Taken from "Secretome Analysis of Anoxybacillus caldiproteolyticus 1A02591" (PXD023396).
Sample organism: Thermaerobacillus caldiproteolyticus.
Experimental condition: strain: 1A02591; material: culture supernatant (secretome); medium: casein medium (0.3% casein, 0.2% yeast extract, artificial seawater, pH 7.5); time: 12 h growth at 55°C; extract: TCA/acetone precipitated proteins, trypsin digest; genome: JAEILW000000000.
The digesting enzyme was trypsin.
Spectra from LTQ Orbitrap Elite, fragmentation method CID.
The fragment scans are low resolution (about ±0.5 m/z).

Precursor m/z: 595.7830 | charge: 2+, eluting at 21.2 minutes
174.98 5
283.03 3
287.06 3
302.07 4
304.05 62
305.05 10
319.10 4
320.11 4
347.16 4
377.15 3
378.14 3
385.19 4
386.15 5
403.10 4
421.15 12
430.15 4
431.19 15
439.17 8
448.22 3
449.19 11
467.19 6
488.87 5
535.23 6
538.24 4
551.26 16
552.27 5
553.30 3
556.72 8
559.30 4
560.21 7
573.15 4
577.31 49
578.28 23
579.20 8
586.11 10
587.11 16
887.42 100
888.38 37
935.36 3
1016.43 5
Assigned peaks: y1 +R 174.98, y2 +E 304.05, y7 935.36, b3 +VRE 385.19, b7 887.42, b8 +E 1016.43, y2-NH3 287.06, b7 isotope 888.38
Ranked matches:
  VRENC[Carbamidomethyl]LDER [probable, 95%]
PTMs: carbamidomethylation on C5
Molecular formula: C46H79N17O18S
Mass error: +0.4 ppm
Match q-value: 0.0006
From protein: Galactose-1-phosphate uridylyltransferase (galT, A0A7W0BZ01)
Residues: 502-510
Protein's organism: Thermaerobacillus caldiproteolyticus
Measured neutral mass: 1189.551 Da
Stretches of unproven order: V1-R2, N4-D7